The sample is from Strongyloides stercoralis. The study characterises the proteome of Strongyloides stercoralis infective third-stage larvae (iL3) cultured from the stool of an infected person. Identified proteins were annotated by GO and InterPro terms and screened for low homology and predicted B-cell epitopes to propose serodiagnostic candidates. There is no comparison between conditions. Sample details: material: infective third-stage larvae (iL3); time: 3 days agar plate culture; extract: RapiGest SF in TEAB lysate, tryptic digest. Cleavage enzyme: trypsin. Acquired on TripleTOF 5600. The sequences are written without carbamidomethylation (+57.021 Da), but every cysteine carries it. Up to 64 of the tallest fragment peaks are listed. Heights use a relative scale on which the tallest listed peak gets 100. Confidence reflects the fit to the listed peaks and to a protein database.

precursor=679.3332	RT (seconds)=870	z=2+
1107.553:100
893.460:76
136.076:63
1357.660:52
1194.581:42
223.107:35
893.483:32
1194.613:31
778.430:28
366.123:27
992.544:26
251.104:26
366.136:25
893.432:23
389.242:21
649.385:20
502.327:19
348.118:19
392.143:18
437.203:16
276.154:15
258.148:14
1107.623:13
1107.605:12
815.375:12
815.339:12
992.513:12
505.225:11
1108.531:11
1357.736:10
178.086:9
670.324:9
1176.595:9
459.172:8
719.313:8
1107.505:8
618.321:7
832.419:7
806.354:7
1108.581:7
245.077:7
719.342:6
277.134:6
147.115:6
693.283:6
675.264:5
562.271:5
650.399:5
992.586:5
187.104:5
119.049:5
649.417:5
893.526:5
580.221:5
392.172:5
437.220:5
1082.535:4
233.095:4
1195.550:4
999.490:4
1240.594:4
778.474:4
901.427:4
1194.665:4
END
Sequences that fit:
1) YSDVDEFLIEK (very high)
PTMs: none
Formula: C62H92N12O22
Share of listed intensity explained: 65%
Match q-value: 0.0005
From protein: EF-hand domain-containing protein (A0A0K0EMQ9)
Position in protein: 13-23
Organism: Strongyloides stercoralis
Neutral mass: 1356.652 Da
Assignments: 147.115 is y1, 276.154 is y2, 389.242 is y3, 502.327 is y4, 649.385 is y5, 778.430 is y6, 893.460 is y7, 992.544 is y8, 1107.553 is y9, 1194.581 is y10, 251.104 is b2, 366.136 is b3, 580.221 is b5, 258.148 is y2-H2O, 1176.595 is y10-H2O, 233.095 is b2-H2O, 348.118 is b3-H2O, 223.107 is a2, 670.324 is prec-H2O^2, 1357.660 is prec, 245.077 is int. DE, 392.143 is int. DEF, 459.172 is int. DVDE, 505.225 is int. DEFL, 136.076 is Imm-Y